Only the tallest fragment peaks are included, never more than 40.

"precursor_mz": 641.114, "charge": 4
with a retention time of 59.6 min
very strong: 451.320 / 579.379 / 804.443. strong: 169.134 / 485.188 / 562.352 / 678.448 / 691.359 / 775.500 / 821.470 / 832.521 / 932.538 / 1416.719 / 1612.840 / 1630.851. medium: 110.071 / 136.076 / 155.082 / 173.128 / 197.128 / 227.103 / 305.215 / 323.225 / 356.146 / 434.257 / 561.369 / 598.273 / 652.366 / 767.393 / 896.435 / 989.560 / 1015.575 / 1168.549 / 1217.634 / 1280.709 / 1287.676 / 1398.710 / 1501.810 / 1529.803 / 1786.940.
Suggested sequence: EAGELK(tmtpro)PEEEITVGPVQK(tmtpro) (prob. 0.99)
PTMs: a TMTpro tag on K6 and a TMTpro tag on K18; Calculated mass: 2560.4245 Da; Source protein: Coatomer subunit beta (Copb1, P23514); Residues: 496-513; Organism: Rattus norvegicus
Peak labels: y1 +K(tmtpro) 451.32; y2 +Q 579.38; y3 +V 678.45; y4 +P 775.50; y5 +G 832.52; b6 932.54; b9 +PEE 1287.68; b10 +E 1416.72; b11 +I 1529.80; b12 +T 1630.85; b14 +VG 1786.94; y2-H2O 561.37; y2-NH3 562.35; b10-H2O 1398.71; b12-H2O 1612.84; a11 1501.81; int GP 155.08; int PV-CO 169.13; int PV 197.13; int PE 227.10; int PEE 356.15; int PEEE 485.19; int PEEEI 598.27; intact tag 305.22

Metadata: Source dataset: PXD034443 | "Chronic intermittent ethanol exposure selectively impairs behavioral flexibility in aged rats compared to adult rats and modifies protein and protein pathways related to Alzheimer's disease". Source species: Rattus norvegicus. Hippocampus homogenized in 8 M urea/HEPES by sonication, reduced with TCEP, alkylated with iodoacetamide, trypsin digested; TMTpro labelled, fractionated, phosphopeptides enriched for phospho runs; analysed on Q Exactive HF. The peptides come from proteins digested with trypsin. Spectra from Q Exactive HF.